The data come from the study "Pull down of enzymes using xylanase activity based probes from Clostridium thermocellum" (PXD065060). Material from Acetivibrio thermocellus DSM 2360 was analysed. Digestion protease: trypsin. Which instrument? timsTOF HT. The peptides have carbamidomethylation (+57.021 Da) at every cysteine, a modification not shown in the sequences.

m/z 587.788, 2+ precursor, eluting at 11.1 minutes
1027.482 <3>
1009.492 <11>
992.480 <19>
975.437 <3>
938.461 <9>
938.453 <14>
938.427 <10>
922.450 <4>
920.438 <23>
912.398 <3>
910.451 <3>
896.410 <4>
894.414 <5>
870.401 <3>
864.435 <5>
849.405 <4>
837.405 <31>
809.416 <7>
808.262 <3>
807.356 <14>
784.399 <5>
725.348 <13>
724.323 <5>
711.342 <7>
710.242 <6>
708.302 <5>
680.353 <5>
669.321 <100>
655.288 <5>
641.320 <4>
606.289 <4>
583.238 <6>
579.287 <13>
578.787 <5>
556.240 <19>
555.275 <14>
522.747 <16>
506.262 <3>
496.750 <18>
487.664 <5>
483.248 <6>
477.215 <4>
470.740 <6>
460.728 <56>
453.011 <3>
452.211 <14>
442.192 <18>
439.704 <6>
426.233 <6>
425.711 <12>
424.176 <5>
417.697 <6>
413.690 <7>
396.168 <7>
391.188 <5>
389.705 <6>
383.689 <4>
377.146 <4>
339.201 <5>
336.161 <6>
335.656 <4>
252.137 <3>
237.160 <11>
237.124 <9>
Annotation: 237.12 y2 +AF; 506.26 y5 +PAT; 339.20 b3 +IPQ; 426.23 b4 +S; 555.28 b5 +E; 669.32 b6 +N; 837.41 b8 +PA; 938.46 b9 +T; 1009.49 b10 +A; 920.44 b9-H2O; 992.48 b10-NH3; 641.32 a6; 809.42 a8; 578.79 precursor-H2O 2+; 579.29 precursor-NH3 2+; 442.19 int(PQSE)
Putative peptide: IPQSENPATAF [0.99]
Modifications: none; Formula: C52H79N13O18; Intensity explained: 42%; Cleavages seen: 7 of 10; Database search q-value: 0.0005; Protein: Endo-1,4-beta-xylanase Z (xynZ, P10478); Protein positions: 759-769